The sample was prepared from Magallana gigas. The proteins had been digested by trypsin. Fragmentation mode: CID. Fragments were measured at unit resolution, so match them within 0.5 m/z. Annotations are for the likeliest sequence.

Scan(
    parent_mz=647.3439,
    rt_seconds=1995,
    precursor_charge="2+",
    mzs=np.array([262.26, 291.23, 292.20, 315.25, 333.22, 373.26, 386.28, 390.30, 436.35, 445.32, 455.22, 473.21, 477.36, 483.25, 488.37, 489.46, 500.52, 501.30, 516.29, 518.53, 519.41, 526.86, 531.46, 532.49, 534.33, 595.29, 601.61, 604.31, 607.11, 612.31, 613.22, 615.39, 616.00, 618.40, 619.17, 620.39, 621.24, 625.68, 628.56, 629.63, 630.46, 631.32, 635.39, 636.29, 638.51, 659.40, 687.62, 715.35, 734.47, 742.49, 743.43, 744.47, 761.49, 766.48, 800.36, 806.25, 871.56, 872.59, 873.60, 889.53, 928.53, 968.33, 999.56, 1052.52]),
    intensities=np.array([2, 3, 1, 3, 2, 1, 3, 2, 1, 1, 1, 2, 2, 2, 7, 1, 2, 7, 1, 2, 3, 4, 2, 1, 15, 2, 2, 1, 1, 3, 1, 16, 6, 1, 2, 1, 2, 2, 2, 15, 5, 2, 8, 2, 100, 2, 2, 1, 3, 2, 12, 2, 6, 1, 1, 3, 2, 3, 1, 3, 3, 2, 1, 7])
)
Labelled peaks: y3 (291.23) | y7-18^2 (315.25) | y10^2 (526.86) | y6 (534.33) | p-18^2 (638.51) | b6-17 or y8-18 (743.43) | y8 (761.49) | y9-17 (872.59) | y9-17 iso1 (873.60) | y9 (889.53) | y10 (1052.52)
Best candidate: QIYQNIGSVGSK - 0.99
Mods: none
Molecular formula: C56H92N16O19
Intensity explained: 52%
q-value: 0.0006